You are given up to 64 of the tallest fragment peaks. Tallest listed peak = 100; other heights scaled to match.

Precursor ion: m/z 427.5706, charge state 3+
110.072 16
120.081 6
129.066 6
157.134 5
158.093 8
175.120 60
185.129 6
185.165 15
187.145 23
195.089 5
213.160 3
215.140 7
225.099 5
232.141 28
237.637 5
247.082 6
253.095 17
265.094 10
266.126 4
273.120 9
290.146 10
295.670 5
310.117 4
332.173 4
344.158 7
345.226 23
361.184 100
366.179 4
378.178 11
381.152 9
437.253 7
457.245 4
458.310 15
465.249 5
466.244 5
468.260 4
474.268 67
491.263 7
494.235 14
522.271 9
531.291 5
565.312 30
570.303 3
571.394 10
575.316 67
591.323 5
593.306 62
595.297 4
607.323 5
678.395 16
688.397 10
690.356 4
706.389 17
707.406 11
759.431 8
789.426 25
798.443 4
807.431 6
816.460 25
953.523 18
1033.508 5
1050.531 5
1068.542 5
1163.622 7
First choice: VLDHGAITLADR (0.99)
Chemical formula: C55H93N17O18 | Theoretical neutral mass: 1279.6884 Da | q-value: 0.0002 | Residues the ladder does not order: none
Assigned peaks:
110.072 16 immonium H
120.081 6 ?
129.066 6 internal GA
157.134 5 internal AI-CO
158.093 8 y1-NH3
175.120 60 y1
185.129 6 internal AI
185.165 15 a2
187.145 23 internal IT-CO
195.089 5 internal HG
213.160 3 b2
215.140 7 internal IT
225.099 5 internal DH-CO
232.141 28 ?
237.637 5 y4^2+
247.082 6 ?
253.095 17 internal DH
265.094 10 ?
266.126 4 internal HGA
273.120 9 y2-NH3
290.146 10 y2
295.670 5 ?
310.117 4 internal DHG
332.173 4 ?
344.158 7 y3-NH3
345.226 23 ?
361.184 100 y3
366.179 4 internal LDH
378.178 11 ?
381.152 9 internal DHGA
437.253 7 a4
457.245 4 y4-NH3
458.310 15 ?
465.249 5 b4
466.244 5 ?
468.260 4 y9-H2O^2+
474.268 67 y4
491.263 7 ?
494.235 14 ?
522.271 9 b5
531.291 5 ?
565.312 30 a6
570.303 3 ?
571.394 10 ?
575.316 67 y5
591.323 5 y11^2+
593.306 62 b6
595.297 4 ?
607.323 5 ?
678.395 16 a7
688.397 10 y6
690.356 4 ?
706.389 17 b7
707.406 11 ?
759.431 8 y7
789.426 25 b8-H2O
798.443 4 y8-H2O
807.431 6 b8
816.460 25 y8
953.523 18 y9
1033.508 5 ?
1050.531 5 y10-H2O
1068.542 5 y10
1163.622 7 y11-H2O

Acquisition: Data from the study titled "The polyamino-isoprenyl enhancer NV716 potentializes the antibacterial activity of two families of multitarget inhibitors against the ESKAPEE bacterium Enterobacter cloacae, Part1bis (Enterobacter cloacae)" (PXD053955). The sample under study is from Enterobacter cloacae. Cleavage enzyme: trypsin. Instrument = Q Exactive Plus. The software merged each recognised isotope cluster into one peak at charge 1.